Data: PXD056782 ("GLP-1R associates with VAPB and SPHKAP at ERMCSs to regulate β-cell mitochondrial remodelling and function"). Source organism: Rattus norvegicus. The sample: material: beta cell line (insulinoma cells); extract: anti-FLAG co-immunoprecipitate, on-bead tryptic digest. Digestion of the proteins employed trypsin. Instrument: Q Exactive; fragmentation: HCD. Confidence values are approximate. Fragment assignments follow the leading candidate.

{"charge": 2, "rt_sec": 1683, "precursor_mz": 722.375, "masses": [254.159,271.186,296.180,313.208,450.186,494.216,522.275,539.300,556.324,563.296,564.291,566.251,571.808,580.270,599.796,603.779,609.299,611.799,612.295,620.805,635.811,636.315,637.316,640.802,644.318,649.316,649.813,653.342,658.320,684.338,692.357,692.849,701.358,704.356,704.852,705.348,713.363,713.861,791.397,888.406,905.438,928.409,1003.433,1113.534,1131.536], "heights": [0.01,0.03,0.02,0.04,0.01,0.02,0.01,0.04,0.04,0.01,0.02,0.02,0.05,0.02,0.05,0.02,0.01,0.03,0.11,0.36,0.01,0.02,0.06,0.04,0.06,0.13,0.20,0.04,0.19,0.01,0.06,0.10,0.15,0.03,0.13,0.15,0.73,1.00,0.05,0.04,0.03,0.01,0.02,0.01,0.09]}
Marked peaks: 566.25 is y5 | 791.40 is y7 +PK | 905.44 is y8 +N | 1131.54 is y10 +PE | 644.32 is y11++ +R | 313.21 is b2 +RR | 539.30 is b4 +PE | 653.34 is b5 +N | 620.81 is b10++ | 649.32 is b11++ +G | 888.41 is y8-NH3 | 635.81 is y11-NH3++ | 296.18 is b2-NH3 | 522.28 is b4-NH3 | 636.32 is b5-NH3 | 611.80 is b10-H2O++ | 612.30 is b10-NH3++ | 640.80 is b11-NH3++ | 713.36 is precursor-H2O++ | 713.86 is precursor-NH3++ | 254.16 is int(RP) | 649.81 is b11++ isotope
Top candidate: RRPENPKPQDGK + a sodium ion in place of a proton (+21.982 Da) (site open) 90%
Precursor neutral mass: 1442.735 Da